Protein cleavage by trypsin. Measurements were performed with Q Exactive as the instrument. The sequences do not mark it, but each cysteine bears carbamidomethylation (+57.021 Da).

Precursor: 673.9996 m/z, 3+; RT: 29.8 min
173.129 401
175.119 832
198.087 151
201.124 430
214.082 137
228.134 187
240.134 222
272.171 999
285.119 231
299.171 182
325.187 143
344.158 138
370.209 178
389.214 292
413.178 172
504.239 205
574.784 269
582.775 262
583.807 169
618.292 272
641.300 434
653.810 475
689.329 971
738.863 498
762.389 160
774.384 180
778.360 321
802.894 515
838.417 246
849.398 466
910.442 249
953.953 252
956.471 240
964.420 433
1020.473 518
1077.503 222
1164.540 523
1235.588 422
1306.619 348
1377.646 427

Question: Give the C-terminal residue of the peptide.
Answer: R (arginine).

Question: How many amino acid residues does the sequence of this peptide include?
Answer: The peptide is 21 residues long.

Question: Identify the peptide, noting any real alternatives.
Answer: LSGSAGAVAAASLDAHHDVDR (0.99)

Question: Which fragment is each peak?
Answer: 173.129 is a(2); 175.119 is y(1); 201.124 is b(2); 228.134 is GAV internal; 240.134 is b(3)-18; 299.171 is AGAV internal; 389.214 is y(3); 504.239 is y(4); 582.775 is y(10)^2; 618.292 is y(11)^2; 641.300 is y(5); 653.810 is y(12)^2; 689.329 is y(13)^2; 738.863 is y(14)^2; 774.384 is y(15)^2; 778.360 is y(6); 802.894 is y(16)^2; 838.417 is y(17)^2; 849.398 is y(7); 910.442 is y(19)^2; 953.953 is y(20)^2; 964.420 is y(8); 1077.503 is y(9); 1164.540 is y(10); 1235.588 is y(11); 1306.619 is y(12); 1377.646 is y(13)

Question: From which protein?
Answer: Ribosome hibernation promoting factor (hpf, Q0RR58), residues 233 to 253.

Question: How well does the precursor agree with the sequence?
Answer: The theoretical m/z is 673.9996, which gives an error of 0.0 ppm.

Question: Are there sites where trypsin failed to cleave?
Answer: None were missed.

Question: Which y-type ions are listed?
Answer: y1, y3, y4, y5, y6, y7, y8, y9, y10, y11, y12, y13, y14, y15, y16, y17, y19 and y20.